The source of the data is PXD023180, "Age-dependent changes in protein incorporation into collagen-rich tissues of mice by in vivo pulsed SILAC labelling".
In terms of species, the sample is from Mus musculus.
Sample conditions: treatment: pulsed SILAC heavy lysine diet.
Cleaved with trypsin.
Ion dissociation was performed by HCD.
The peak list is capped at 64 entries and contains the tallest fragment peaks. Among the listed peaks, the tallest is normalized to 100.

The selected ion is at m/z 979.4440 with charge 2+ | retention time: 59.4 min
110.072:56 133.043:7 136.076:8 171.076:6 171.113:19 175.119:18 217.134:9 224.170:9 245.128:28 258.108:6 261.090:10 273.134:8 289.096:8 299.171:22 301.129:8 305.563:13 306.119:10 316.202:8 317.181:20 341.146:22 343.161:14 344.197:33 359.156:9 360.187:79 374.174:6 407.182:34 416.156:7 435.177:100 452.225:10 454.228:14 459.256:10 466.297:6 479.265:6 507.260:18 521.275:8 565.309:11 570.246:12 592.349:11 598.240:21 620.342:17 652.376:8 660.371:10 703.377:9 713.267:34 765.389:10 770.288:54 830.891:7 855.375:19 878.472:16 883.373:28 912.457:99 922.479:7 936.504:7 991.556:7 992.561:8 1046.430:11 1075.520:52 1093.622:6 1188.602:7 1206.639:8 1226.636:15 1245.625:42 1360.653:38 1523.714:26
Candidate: (-17.03)-QWHYDGLYPSYLYNR
Estimated confidence: near certain
Other possibilities: n/a
Calculated monoisotopic mass: 1956.8795 Da; Mass error: -3.1 ppm; Explained intensity: 58%; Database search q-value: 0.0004; Source protein: Unique cartilage matrix-associated protein (Ucma, Q14BU0); Location: 121-135; Measured neutral mass: 1956.873 Da
Annotated peaks:
- 435.18: b3+
- 912.46: y7+
- 110.07: imm(H)
- 770.29: b6+
- 1075.52: y8+
- 1245.63: y10+
- 1360.65: y11+
- 713.27: b5+
- 407.18: a3+
- 883.37: b7+
- 1523.71: y12+
- 598.24: b4+
- 855.38: a7+
- 171.11: GL internal
- 175.12: y1+
- 570.25: a4+
- 1046.43: b8+
- 565.31: y4+
- 452.23: y3+
- 136.08: imm(Y)
- 273.13: HY-CO internal
- 301.13: HY internal
- 1188.60: y9+
- 830.89: y13++
- 416.16: HYD internal